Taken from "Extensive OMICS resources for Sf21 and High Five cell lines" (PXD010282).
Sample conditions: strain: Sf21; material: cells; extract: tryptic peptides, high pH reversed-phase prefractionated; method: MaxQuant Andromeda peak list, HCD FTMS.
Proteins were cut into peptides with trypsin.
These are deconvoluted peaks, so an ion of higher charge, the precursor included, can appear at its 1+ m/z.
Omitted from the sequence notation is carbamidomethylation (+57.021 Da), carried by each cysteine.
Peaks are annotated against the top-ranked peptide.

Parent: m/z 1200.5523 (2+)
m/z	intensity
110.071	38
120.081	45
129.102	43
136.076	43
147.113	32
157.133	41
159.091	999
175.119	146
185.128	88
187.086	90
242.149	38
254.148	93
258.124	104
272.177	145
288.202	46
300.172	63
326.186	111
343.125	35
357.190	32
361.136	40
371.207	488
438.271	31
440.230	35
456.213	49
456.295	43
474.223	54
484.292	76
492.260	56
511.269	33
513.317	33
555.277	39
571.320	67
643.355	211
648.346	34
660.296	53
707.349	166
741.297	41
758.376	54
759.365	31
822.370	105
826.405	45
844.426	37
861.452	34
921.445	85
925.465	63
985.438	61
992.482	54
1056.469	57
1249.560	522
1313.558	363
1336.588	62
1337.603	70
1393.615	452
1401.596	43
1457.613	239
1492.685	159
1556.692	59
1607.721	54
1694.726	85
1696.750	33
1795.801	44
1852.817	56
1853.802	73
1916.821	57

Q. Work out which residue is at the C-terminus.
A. Residue: arginine (R).

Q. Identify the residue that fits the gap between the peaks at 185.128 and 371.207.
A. A residue mass of 186.079, that of tryptophan (W), matches the observed gap of 186.079.

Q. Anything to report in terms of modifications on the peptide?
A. Yes, it is modified: oxidation on M20.

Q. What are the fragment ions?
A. y1 (175.119); y2 (288.202); y4 (492.260); y6 (707.349); y7 (822.370); y8 (985.438); y9 (1056.469); y11 (1313.558); y13 (1457.613); y14 (1556.692); y18 (1916.821); b2 (185.128); b3 (371.207); b4 (484.292); b8 (844.426); y6-CH4SO (643.355); y7-CH4SO (758.376); y8-CH4SO (921.445); y9-CH4SO (992.482); y11-CH4SO (1249.560); y12-CH4SO (1336.588); y13-CH4SO (1393.615); y14-CH4SO (1492.685); y18-CH4SO (1852.817); b8-H2O (826.405); a2 (157.133); a4 (456.295); internal-AW (258.124); internal-WL-CO (272.177); internal-WL (300.172); internal-WLG (357.190); internal-GTSD (361.136); Y immonium (136.076); W immonium (159.091); y12-CH4SO iso1 (1337.603)

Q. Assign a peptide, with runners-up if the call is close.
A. LAWLGTSDVGSPCAYDNTGM(ox)LR
Confidence in the match: 99%

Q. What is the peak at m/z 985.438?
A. m/z 985.438 represents y8, namely the last 8 residues (YDNTGMLR), charge 1+.

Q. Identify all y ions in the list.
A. y1, y2, y4, y6, y7, y8, y9, y11, y13, y14 and y18.